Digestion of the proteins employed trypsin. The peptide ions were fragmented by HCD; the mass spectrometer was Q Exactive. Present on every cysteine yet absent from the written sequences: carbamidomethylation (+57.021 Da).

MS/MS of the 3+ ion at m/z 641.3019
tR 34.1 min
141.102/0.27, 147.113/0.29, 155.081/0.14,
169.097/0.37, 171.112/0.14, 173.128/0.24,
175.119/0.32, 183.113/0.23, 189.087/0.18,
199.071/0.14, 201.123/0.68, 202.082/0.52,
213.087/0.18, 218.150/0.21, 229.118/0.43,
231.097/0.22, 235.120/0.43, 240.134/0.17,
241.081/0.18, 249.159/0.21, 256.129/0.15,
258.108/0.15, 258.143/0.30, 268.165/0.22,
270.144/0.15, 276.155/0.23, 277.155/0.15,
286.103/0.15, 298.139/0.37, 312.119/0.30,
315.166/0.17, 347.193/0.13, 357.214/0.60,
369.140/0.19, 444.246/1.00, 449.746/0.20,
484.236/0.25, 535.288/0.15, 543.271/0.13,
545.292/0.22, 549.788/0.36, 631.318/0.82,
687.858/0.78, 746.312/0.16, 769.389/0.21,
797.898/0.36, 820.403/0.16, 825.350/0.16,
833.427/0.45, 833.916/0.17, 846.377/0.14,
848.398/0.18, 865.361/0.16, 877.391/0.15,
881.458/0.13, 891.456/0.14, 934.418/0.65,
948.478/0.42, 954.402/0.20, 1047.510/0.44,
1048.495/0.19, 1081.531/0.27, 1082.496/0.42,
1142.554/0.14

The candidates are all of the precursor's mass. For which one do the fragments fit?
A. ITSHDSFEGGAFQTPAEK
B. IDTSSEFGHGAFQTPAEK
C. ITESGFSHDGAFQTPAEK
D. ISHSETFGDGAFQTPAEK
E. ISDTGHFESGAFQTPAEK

The answer is B.

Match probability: 0.99
Peak labels: y4 (444.25) | a2 (201.12) | b2 (229.12) | y9 (948.48) | int PAE (298.14) | y2-H2O (258.14) | y1 (147.11) | y2 (276.16) | y5 (545.29) | int TPA (270.14) | y11 (1142.55) | y8 (891.46) | y10^2+ (543.27) | y3 (347.19)